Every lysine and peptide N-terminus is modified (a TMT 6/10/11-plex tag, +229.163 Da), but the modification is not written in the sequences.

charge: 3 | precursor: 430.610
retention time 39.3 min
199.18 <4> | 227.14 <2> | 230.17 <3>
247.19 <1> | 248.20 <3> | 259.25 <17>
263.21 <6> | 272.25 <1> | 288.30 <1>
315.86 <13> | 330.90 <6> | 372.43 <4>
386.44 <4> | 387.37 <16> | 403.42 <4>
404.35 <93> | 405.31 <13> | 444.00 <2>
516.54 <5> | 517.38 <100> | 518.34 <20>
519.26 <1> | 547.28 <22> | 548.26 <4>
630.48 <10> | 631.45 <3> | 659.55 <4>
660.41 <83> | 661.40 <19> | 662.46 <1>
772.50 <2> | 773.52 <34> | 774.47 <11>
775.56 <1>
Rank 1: RMILGNK
Probability correct: 0.75
Not ruled out: something unlisted, probability 0.25
Measured neutral mass: 1288.808 Da
Fragment annotation: y3 (547.28), y4 (660.41), y4²⁺ (330.90), y5 (773.52), y5²⁺ (387.37), b1 (386.44), b2 (517.38), b2²⁺ (259.25), b3 (630.48), b3²⁺ (315.86), b4²⁺ (372.43), b2 13C (518.34), y3 13C (548.26), b3 13C (631.45), y4 13C (661.40), y5 13C (774.47)

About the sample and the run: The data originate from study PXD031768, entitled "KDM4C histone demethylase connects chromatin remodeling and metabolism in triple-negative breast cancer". This sample is of Homo sapiens origin. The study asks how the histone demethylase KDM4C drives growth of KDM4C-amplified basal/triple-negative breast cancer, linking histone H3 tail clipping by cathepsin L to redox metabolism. The sample: extract: KDM4C chromatin immunoprecipitation (RIME). Digestion of the proteins employed trypsin. Tandem mass spectra were obtained on LTQ Orbitrap Velos by means of CID fragmentation. Fragments were measured at unit resolution, so match them within 0.5 m/z.